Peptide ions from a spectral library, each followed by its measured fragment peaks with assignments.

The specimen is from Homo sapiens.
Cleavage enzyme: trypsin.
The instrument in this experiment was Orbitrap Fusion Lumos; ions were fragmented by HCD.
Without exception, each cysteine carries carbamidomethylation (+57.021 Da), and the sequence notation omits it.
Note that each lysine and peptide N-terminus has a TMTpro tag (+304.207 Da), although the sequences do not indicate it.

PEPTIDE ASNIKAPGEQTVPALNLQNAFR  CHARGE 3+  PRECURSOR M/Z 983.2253
175.119,6 "y_1" | 178.407,86 | 230.170,7 | 305.214,6 "tag ion" | 376.251,9 "b_1"
412.182,4 "internal PGEQ" | 561.860,26 "b_5++" | 572.317,4 "y_10++" | 577.327,9 "b_3" | 583.382,6
596.878,6 | 597.379,43 "b_6++" | 690.411,11 "b_4" | 738.938,15 "b_9++" | 748.408,5 "y_6"
802.966,18 "b_10++" | 839.493,4 | 844.486,10 "b_11-H2O++" | 853.490,30 "b_11++" | 862.452,8 "y_7"
889.027,7 | 894.019,11 "b_12-H2O++" | 903.025,22 "b_12++" | 975.538,6 "y_8" | 977.222,7 "parent-H2O+++"
1032.615,6 | 1038.631,6 | 1046.573,5 "y_9" | 1122.713,7 "b_5" | 1126.598,6 "y_10-NH3"
1129.634,4 "y_18++" | 1143.626,100 "y_10" | 1193.750,11 "b_6" | 1242.695,12 "y_11" | 1343.743,13 "y_12"
1393.768,10 | 1471.801,8 "y_13" | 1754.917,25 "y_16" | 1821.660,4 | 1825.954,7 "y_17"
P(correct): 99%

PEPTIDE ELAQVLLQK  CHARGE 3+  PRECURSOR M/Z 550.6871
120.081,17 | 174.054,15 | 178.403,21 | 178.410,39 | 199.180,5
202.049,4 | 230.169,6 | 281.187,5 | 281.679,8 "y_2-NH3++" | 305.214,12 "tag ion"
309.692,14 | 373.721,6 | 388.287,5 | 423.255,9 | 433.272,11
434.256,12 "b_1" | 451.319,88 "y_1" | 507.273,35 | 546.356,21 | 547.341,41 "b_2"
561.368,6 "y_2-H2O" | 562.351,19 "y_2-NH3" | 579.378,38 "y_2" | 592.362,4 | 598.387,19
618.378,38 "b_3" | 620.357,47 | 678.390,4 | 692.462,34 "y_3" | 706.387,12
718.441,5 "a_4" | 719.425,16 | 745.433,6 | 746.436,100 "b_4" | 805.545,11 "y_4"
816.457,5 | 833.469,5 | 834.449,5 | 845.504,42 "b_5" | 958.588,10 "b_6"
P(correct): 99%

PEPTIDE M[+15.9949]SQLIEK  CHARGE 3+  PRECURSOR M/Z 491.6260
178.406,42 | 180.632,7 | 198.087,8 "internal SQ-H2O" | 199.180,6 | 216.097,8 "internal SQ"
226.628,7 | 230.170,7 | 237.653,5 | 256.147,6 | 261.139,7
269.652,37 | 278.658,6 | 281.679,6 "y_2-H2O++" | 293.169,6 | 305.214,20 "tag ion"
325.168,16 | 359.200,6 | 388.251,6 | 388.288,5 | 406.262,5
451.320,59 "y_1" | 452.250,63 "b_1" | 475.283,5 "b_2-CH4SO" | 521.271,8 "b_2-H2O" | 539.282,18 "b_2"
556.308,7 | 562.352,20 "y_2-H2O" | 575.348,5 | 580.363,100 "y_2" | 603.342,19 "b_3-CH4SO"
639.345,12 "a_3" | 649.330,7 "b_3-H2O" | 667.340,85 "b_3" | 688.431,6 | 693.446,33 "y_3"
716.426,14 "b_4-CH4SO" | 752.430,9 "a_4" | 763.397,5 "b_4-NH3" | 780.424,37 "b_4" | 806.530,7 "y_4"
P(correct): 99%

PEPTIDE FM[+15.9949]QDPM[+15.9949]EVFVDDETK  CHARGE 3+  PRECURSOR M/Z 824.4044
120.081,9 "immonium F" | 178.402,3 | 178.409,20 | 219.149,10 | 245.095,22 "internal PM[+15.9949]"
277.085,4 "internal M[+15.9949]E" | 305.214,4 "tag ion" | 310.139,5 | 346.143,5 | 374.138,51 "internal PM[+15.9949]E"
421.705,10 | 424.288,3 "a_1" | 445.211,4 | 451.320,28 "y_1" | 452.283,9 "b_1"
470.232,29 | 473.206,9 "internal PM[+15.9949]EV" | 489.164,4 "internal DPM[+15.9949]E" | 511.750,4 | 543.749,16
552.368,30 "y_2" | 576.271,4 | 599.318,11 "b_2" | 608.271,11 | 611.808,3
663.399,4 "y_3-H2O" | 681.410,14 "y_3" | 727.376,11 "b_3" | 778.406,24 "b_4-CH4SO" | 796.437,15 "y_4"
842.403,100 "b_4" | 893.453,5 "y_5-H2O" | 911.463,36 "y_5" | 939.455,3 "b_5" | 1010.531,16 "y_6"
1086.490,4 "b_6" | 1151.535,4 "b_7-CH4SO" | 1157.599,15 "y_7" | 1215.532,8 "b_7" | 1314.602,3 "b_8"
P(correct): 99%

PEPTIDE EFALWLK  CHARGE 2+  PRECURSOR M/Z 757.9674
110.071,6 | 120.081,7 "immonium F" | 136.076,4 | 159.091,6 "immonium W" | 178.402,8
178.409,100 | 230.170,19 | 233.180,7 | 305.214,13 "tag ion" | 388.288,5
406.262,7 "a_1" | 434.257,34 "b_1" | 451.320,64 "y_1" | 486.278,5 | 553.332,6 "a_2"
564.404,42 "y_2" | 581.326,21 "b_2" | 590.346,4 | 624.368,8 "a_3" | 652.363,54 "b_3"
737.452,8 "a_4" | 750.484,44 "y_3" | 765.447,69 "b_4" | 853.393,4 | 863.567,19 "y_4"
907.536,5 | 923.530,11 "a_5" | 934.604,9 "y_5" | 951.526,37 "b_5" | 1064.609,26 "b_6"
1081.673,12 "y_6" | 1210.715,10 | 1282.749,4 | 1285.758,6 | 1336.765,4
1352.796,7 | 1353.789,26 | 1354.785,32 | 1357.796,23 | 1359.804,31
P(correct): 99%